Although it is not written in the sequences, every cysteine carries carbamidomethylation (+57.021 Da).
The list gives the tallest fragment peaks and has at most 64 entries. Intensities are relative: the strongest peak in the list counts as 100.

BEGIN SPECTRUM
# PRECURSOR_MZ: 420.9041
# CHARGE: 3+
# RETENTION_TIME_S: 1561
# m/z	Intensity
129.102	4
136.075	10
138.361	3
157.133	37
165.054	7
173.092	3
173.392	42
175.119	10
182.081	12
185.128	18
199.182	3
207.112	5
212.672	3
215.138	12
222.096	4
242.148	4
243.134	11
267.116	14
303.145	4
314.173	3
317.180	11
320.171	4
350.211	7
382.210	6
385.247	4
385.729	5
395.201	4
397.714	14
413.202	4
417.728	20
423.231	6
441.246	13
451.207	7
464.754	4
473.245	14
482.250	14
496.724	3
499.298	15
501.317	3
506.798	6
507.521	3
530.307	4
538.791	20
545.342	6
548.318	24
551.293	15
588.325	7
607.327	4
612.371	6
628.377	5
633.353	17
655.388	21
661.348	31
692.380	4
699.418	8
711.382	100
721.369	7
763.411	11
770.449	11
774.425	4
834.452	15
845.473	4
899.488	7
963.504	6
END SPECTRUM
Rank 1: ALLEAAM[+15.9949]ELKR (0.99)
Modified residues: oxidation on M7 | Chemical formula: C54H97N15O17S | From protein: Pyruvate, phosphate dikinase (ppdK, A0A0D8FS54) | Taxon: Ferrimicrobium acidiphilum | Order not fixed by the main ion series: A1-L2, E8-K10
Interpreted peaks:
157.13  a2
175.12  y1
185.13  b2
314.17  internal LEA
350.21  y6-CH4SO++
382.21  y6++
385.73  y7-CH4SO++
417.73  y7++
473.25  y8-H2O++
482.25  y8++
538.79  y9++
545.34  y4
628.38  y5-CH4SO
692.38  y5
699.42  y6-CH4SO
763.41  y6
770.45  y7-CH4SO
834.45  y7
899.49  y8-CH4SO
963.50  y8

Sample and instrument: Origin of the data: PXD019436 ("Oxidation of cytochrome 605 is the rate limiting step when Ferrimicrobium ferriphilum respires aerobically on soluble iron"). The sample was sourced from Ferrimicrobium acidiphilum DSM 19497. Cells lysed in 1% SDS with sonication, reduced with TCEP, alkylated with iodoacetamide, chloroform-methanol precipitated, trypsin digested, SepPak cleaned, basic reverse phase fractionated into 12 fractions; nano C18 LC on Orbitrap Fusion, DDA HCD. Sample details: run type: fraction series; strain: DSM 19497; material: cells; fraction: basic reverse phase fraction 09. Protein cleavage by trypsin. Measured on Orbitrap Fusion (HCD).